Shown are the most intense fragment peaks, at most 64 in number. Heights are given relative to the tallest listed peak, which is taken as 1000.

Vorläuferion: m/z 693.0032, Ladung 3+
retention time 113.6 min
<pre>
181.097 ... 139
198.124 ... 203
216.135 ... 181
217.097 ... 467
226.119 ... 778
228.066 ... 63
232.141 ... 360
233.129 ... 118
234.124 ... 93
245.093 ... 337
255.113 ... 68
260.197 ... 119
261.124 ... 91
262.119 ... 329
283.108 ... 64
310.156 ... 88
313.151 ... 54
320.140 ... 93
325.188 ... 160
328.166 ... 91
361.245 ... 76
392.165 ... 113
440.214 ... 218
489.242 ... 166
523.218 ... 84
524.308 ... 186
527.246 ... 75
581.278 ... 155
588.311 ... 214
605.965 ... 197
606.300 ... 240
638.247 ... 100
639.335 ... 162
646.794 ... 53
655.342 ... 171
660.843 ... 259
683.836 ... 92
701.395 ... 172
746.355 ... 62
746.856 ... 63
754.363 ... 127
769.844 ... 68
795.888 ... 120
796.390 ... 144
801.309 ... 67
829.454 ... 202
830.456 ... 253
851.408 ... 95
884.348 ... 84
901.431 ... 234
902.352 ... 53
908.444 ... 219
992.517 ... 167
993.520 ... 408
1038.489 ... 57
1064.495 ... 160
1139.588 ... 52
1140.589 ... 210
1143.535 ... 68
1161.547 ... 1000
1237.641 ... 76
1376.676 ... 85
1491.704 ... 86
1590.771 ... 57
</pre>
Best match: FNPQVDSKPYFDDYTIK (confidence 0.99)
Modifications: none
Chemical formula: C97H137N21O30
Monoisotopic mass: 2075.9840 Da
Mass error: +1.8 ppm
Matched intensity: 49%
Bond coverage: 12 of 16
Organism: Chlorobaculum tepidum
Order taken from the database: F1-N2, P3-Q4, S7-K8, I16-K17
What each peak is: y2 = 260.197 | y3 = 361.245 | y4 = 524.308 | y5 = 639.335 | y6 = 754.363 | y7 = 901.431 | y8 = 1064.495 | y9 = 1161.547 | y9++ = 581.278 | y11 = 1376.676 | y12 = 1491.704 | y12++ = 746.355 | y13 = 1590.771 | y13++ = 795.888 | y15++ = 908.444 | y15+++ = 605.965 | b2 = 262.119 | y9-H2O = 1143.535 | y14-NH3++ = 851.408 | b2-NH3 = 245.093 | a2 = 234.124 | int(PQV) = 325.188 | int(PQVD) = 440.214 | int(PYFD) = 523.218 | int(PQVDS) = 527.246 | int(PYFDD) = 638.247 | int(PQVDSK) = 655.342 | int(PYFDDY) = 801.309 | y15+++ 13C = 606.300 | y12++ 13C = 746.856 | y13++ 13C = 796.390
Probable co-eluting peptide: M(+15.99)PFYQIVAADGR (2+, m/z 692.34): y2 = 232.141 | b3 = 392.165 | y5 = 489.242 | y6 = 588.311 | y7 = 701.395 | y8 = 829.454 | y9 = 992.517 | y10 = 1139.588

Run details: The sample under study is from Chlorobaculum tepidum TLS. The sample: material: whole cell lysate; time: 40 hours post incubation. Peptides were produced with trypsin as the protease. The fragmentation method was HCD.